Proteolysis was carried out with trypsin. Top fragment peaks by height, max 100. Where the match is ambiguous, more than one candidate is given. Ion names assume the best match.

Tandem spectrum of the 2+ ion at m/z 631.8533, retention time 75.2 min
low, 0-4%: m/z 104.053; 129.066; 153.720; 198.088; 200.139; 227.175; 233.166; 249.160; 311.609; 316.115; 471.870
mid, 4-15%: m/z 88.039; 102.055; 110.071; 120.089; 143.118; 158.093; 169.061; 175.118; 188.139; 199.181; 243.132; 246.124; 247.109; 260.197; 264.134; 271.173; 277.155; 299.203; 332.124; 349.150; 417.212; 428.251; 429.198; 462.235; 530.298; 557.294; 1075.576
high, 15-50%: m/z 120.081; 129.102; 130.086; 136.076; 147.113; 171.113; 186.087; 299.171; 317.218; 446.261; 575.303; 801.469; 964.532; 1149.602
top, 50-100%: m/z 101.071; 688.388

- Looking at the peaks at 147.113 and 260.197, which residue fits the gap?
  Spacing 113.084 -> leucine or isoleucine (L/I), residue mass 113.084.

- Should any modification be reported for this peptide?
  Yes: carbamidomethylation on the N-terminus.

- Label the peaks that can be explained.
  - Imm-D, 88.039
- Imm-Q, 101.071
- Imm-E, 102.055
- y1-H2O+, 129.102
- y1-NH3+, 130.086
- Imm-Y, 136.076
- y1+, 147.113
- a1+, 158.093
- b1+, 186.087
- y2+, 260.197
- internal EDA, 316.115
- b2-NH3+, 332.124
- b2+, 349.150
- y4-H2O+, 428.251
- internal IEDA, 429.198
- y4+, 446.261
- b3+, 462.235
- y7+, 801.469

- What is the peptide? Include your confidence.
  (cam)-QYLLIEDALK
Probability correct: 0.90

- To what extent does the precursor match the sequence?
  The calculated m/z is 631.8532, so the error is +0.2 ppm.

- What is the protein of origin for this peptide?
  Dihydroneopterin aldolase (BB468_02035, A0AB36S1H9, Helicobacter pylori), residues 65 to 74; the same sequence is also encoded elsewhere (other genes: 34).

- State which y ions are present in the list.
  y1, y2, y4 and y7.